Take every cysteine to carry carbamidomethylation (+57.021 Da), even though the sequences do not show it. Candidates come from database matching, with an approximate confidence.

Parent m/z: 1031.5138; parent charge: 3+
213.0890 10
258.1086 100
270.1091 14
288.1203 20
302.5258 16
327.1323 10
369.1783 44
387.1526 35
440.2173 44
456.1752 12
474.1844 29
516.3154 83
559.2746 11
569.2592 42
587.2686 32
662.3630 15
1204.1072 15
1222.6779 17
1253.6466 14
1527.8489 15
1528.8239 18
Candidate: DAAESLVDDGWADAVAAGRPVIANPDLVER
Assignment confidence: 60%
Precursor neutral mass: 3091.520 Da
What each peak is: 213.0890 (int PD) | 258.1086 (b3) | 270.1091 (int AES-H2O) | 288.1203 (int AES) | 327.1323 (int NPD) | 387.1526 (b4) | 440.2173 (int NPDL) | 456.1752 (b5-H2O) | 474.1844 (b5) | 516.3154 (y4) | 559.2746 (a6) | 569.2592 (b6-H2O) | 587.2686 (b6) | 1204.1072 (y23²⁺) | 1222.6779 (y11) | 1253.6466 (y24²⁺)

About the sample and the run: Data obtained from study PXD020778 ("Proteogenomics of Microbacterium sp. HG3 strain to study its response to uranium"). Organism of origin: Microbacterium sp. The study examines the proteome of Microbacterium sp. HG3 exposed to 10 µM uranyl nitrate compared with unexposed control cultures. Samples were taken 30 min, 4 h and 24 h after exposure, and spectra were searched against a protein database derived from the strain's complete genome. Recorded for this sample: strain: HG3. Proteolysis was carried out with trypsin. Measurements were performed with Q Exactive HF as the instrument.